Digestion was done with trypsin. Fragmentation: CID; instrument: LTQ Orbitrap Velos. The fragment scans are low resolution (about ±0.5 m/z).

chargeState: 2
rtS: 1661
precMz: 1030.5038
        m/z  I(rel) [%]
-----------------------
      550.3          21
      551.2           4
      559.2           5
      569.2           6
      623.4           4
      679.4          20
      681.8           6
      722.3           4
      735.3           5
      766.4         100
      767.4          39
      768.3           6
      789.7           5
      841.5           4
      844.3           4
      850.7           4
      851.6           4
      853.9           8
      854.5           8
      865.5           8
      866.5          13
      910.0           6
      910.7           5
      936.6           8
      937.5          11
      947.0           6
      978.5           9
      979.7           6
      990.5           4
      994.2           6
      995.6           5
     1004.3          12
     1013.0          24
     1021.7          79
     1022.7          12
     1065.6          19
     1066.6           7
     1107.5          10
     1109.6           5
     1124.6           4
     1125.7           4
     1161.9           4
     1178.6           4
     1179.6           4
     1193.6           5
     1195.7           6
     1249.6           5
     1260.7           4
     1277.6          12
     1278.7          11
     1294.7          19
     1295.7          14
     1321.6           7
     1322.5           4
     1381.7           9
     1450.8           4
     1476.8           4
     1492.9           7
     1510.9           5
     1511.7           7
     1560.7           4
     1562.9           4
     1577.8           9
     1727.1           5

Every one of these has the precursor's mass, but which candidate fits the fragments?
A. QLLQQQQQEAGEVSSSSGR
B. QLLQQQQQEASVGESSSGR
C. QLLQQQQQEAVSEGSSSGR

QLLQQQQQEAVSEGSSSGR, listed as C. A count of matched b and y ions gives 14 for A, 14 for B and 18 for C.

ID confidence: 0.99
Peaks accounted for:
y8 766.4
parent-H2O++ 1021.7
y8 M+1 767.4
y6 550.3
y7 679.4
b11 1294.7
y11 1065.6
b11 M+1 1295.7
b11-NH3 1277.6
b11-NH3 M+1 1278.7
b9-NH3 1107.5
b8-NH3 978.5
y15 1577.8
b12 1381.7
y16++ 853.9
y9 865.5
y10 936.6
y13 1321.6
b13-H2O 1492.9
y11 M+1 1066.6
b8-NH3 M+1 979.7
y17++ 910.0
b10 1195.7
y12 1193.6
b13 1510.9
b8 995.6
b9 1124.6
y6 M+1 551.2
y15-NH3 1560.7
y13 M+1 1322.5
b10-NH3 1178.6
b9 M+1 1125.7
b10-NH3 M+1 1179.6